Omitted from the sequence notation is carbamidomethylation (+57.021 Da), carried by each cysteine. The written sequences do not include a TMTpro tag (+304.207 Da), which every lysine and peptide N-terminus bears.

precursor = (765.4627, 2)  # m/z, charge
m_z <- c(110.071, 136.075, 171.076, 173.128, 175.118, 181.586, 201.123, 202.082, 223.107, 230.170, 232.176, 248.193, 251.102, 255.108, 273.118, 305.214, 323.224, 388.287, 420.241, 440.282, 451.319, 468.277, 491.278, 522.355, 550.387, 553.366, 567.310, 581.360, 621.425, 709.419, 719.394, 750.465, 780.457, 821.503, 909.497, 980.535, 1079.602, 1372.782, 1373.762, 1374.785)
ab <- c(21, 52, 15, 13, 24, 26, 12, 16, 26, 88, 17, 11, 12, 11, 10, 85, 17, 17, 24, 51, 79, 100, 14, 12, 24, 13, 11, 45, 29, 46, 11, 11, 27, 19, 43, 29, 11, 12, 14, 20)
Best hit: YLQAEAVK, firm, 99%
Modified residues: only the fixed ones
Calculated mass: 1528.9110 Da
Mass error: -0.1 ppm
Share of listed intensity explained: 59%
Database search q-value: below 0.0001
From protein: Sentrin-specific protease 3 (Senp3, Q9EP97)
Taxon: Mus musculus
Neutral mass: 1528.911 Da
Peak annotations: 451.319 -> y1 | 550.387 -> y2 | 621.425 -> y3 | 750.465 -> y4 | 821.503 -> y5 | 468.277 -> b1 | 581.360 -> b2 | 709.419 -> b3 | 780.457 -> b4 | 909.497 -> b5 | 980.535 -> b6 | 1079.602 -> b7 | 440.282 -> a1 | 553.366 -> a2 | 136.075 -> Y immonium | 305.214 -> tag ion

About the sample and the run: Sample origin: Mus musculus. Sample details: material: chondrocytes; extract: total protein (unenriched); fraction: 09. Enzyme: trypsin. MS/MS acquired on Orbitrap Fusion Lumos.